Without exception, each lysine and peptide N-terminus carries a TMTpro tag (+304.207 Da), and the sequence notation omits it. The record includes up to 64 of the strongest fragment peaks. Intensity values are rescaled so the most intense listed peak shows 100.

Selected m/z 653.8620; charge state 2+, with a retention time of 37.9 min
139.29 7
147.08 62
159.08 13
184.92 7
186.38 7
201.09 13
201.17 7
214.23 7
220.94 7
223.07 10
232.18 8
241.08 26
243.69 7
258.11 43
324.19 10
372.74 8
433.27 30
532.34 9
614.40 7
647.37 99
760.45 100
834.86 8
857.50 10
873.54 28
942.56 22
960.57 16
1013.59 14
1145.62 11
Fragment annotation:
y1 +Q 147.08
b1 +Q 433.27
b2 +V 532.34
b3 +D 647.37
b4 +L 760.45
b5 +L 873.54
b6 +S 960.57
y2-H2O 258.11
b6-H2O 942.56
b7-H2O 1013.59
int(SA) 159.08
int(AE) 201.09
Candidate sequences:
1. QVDLLSAEQ | 99%
Modified residues: only the fixed ones; Chemical formula: C50[13C]7H96N12[15N]2O20; Precursor mass error: -0.5 ppm; Cleavages seen: 7 of 8; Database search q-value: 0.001; Neutral mass: 1305.709 Da; Stretches of unproven order: A7-E8

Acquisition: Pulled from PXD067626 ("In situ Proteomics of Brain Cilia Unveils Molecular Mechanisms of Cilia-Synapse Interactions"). Taxonomy: Mus musculus. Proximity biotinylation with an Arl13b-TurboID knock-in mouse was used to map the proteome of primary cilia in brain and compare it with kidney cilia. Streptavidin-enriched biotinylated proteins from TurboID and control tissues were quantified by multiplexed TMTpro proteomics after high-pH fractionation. Conditions of this sample: extract: streptavidin-enriched biotinylated proteins; fraction: fraction 2. Proteolysis: trypsin. Fragmentation type: HCD.